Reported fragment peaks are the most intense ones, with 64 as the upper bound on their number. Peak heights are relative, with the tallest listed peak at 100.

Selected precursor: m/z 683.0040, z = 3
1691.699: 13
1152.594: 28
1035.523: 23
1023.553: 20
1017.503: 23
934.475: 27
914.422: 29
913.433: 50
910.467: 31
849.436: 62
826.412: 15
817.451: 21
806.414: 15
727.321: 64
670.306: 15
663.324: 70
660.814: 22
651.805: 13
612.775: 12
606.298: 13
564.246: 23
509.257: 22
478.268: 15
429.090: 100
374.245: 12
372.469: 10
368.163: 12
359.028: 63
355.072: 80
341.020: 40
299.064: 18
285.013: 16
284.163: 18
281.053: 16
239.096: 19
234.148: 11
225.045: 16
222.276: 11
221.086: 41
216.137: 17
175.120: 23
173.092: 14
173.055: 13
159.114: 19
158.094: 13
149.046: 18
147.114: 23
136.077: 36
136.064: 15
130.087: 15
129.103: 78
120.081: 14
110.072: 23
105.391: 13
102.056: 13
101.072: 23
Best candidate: KLQESYGQTVSVGGM(+15.99)GFSR
Match probability: 90%
Chemical formula: C87H139N25O30S | Precursor error: +3.0 ppm | Cleavages seen: 7 of 18 | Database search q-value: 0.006 | Organism: Saccharomyces cerevisiae | Residues the ladder does not order: K1-G7, S11-V12, G14-S18
Peak identities: 101.072 = immonium Q; 102.056 = immonium E; 120.081 = immonium F; 136.077 = immonium Y; 158.094 = y1-NH3; 175.120 = y1; 509.257 = b9-H2O++; 663.324 = y7-CH4SO; 670.306 = y6; 727.321 = y7; 806.414 = b7; 849.436 = y9-CH4SO; 913.433 = y9; 934.475 = b8; 1035.523 = b9

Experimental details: The sample was prepared from Saccharomyces cerevisiae. Experimental condition: material: mitochondria; genotype: fmp40 deletion; method: Orbitrap Exploris 480, DDA positive mode. Digestion: trypsin. Method used for fragmentation: HCD.